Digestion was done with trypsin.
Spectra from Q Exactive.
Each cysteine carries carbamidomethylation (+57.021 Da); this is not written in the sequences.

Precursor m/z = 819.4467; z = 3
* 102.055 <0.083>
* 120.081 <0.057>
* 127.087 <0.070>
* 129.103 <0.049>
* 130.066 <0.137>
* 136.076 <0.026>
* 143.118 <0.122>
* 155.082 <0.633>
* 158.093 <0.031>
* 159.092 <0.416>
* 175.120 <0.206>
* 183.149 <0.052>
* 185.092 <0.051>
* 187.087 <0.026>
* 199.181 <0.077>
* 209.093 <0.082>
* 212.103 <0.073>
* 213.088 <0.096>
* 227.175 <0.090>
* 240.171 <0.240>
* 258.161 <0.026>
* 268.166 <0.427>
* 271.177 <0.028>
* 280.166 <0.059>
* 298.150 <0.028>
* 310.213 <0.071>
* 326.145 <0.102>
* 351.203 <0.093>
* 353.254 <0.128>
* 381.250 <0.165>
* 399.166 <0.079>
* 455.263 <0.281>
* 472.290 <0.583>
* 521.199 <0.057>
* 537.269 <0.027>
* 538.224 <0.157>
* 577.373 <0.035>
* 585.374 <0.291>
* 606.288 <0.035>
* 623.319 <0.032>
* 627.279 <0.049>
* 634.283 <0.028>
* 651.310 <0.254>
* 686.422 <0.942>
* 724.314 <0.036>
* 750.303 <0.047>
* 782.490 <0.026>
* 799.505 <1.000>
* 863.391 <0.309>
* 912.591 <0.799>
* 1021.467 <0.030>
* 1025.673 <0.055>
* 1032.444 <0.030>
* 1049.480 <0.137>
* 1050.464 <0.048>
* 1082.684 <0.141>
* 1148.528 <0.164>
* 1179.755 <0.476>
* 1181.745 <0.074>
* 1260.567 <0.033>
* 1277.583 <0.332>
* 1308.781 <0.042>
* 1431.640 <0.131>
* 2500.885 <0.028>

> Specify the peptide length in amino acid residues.
The peptide has 22 residues.

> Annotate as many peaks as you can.
799.505: y7, 686.422: y6, 912.591: y8, 155.082: int. PG, 472.290: y4, 1179.755: y11, 268.166: int. PGI, 159.092: immonium W, 1277.583: b11, 863.391: b8, 585.374: y5, 455.263: y4-NH3, 651.310: b6, 175.120: y1, 381.250: int. PGII, 1148.528: b10, 538.224: int. PDPNN, 1082.684: y10, 1049.480: b9, 1431.640: b13, 326.145: int. PNN, 213.088: int. PD, 227.175: int. II, 102.055: immonium E, 399.166: int. PDW, 199.181: int. II-CO, 212.103: int. PN, 127.087: int. PG-CO, 1025.673: y9, 183.149: a2, 185.092: int. PS, 627.279: int. PDWVE, 1308.781: y12, 1260.567: b11-NH3, 623.319: a6, 158.093: y1-NH3, 1032.444: b9-NH3, 271.177: y2-NH3, 634.283: b6-NH3, 537.269: b5

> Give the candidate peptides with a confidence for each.
  LPDPNNPDWVEPGIILTIPSLR	0.99